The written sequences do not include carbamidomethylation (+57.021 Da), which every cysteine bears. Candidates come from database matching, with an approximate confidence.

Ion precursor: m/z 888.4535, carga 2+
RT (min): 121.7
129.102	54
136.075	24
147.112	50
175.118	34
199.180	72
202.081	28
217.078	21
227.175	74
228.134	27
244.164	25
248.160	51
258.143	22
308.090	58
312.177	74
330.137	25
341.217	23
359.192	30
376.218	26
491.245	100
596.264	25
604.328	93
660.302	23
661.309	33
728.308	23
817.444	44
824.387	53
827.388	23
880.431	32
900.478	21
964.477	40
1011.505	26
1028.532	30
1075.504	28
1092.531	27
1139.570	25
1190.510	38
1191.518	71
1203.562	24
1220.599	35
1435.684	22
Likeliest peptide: ILNSQQQM(+15.99)NVLDQTK
Assignment confidence: 99%
Modifications: oxidation on M8
Elemental formula: C73H126N22O27S
Calculated mass: 1774.8883 Da
Explained intensity: 59%
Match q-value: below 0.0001
Protein match: Talin-1 isoform X1 (tln1, A0A8M2B1K5)
Location: 1770-1784
Protein's organism: Danio rerio
Measured neutral mass: 1774.892 Da
Stretches of unproven order: S4-Q5, N9-V10
Assignments: 147.112 y1, 248.160 y2, 376.218 y3, 491.245 y4, 604.328 y5, 817.444 y7, 964.477 y8, 1092.531 y9, 1220.599 y10, 1435.684 y12, 227.175 b2, 341.217 b3, 129.102 y1-H2O, 359.192 y3-NH3, 900.478 y8-CH4SO, 1028.532 y9-CH4SO, 1075.504 y9-NH3, 1203.562 y10-NH3, 199.180 a2, 202.081 int(NS), 228.134 int(LN), 330.137 int(NSQ)

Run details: The biological source of the sample is Danio rerio. Sample details: material: whole brain homogenate. The protein sample was treated with trypsin for digestion. Instrument for these spectra: Q Exactive.